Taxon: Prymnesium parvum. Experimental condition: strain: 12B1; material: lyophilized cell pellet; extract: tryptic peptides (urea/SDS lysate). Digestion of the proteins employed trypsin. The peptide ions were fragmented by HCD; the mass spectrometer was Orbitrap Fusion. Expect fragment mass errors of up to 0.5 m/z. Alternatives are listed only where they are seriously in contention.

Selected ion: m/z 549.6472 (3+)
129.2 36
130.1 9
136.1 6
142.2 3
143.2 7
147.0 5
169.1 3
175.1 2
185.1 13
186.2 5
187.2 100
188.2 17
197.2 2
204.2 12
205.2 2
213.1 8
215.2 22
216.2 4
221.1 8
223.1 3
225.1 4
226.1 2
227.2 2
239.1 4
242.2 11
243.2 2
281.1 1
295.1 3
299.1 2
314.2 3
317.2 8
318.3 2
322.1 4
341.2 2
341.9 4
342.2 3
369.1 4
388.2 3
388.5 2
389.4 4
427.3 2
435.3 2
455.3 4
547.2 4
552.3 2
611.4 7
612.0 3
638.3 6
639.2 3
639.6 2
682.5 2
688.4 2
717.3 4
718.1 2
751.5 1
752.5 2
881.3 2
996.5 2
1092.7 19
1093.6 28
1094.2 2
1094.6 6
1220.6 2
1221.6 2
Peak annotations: y1 (147.0), y2 (204.2), y3 (317.2), y4 (388.2), y6 (638.3), y7 (751.5), y10 (1092.7), b2 (215.2), b3 (314.2), y1-H2O (129.2), a2 (187.2), immonium Y (136.1), y6 iso1 (639.2)
Best match: TLVLKPDELSYALGK
Assignment confidence: near certain
Mods: none
Formula: C76H127N17O23
Bonds covered: 9 of 14
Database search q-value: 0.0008
Species: Prymnesium parvum
Neutral mass: 1645.920 Da
Residues whose order the peaks leave open: T1-L2, L4-K5, P6-E8, S10-Y11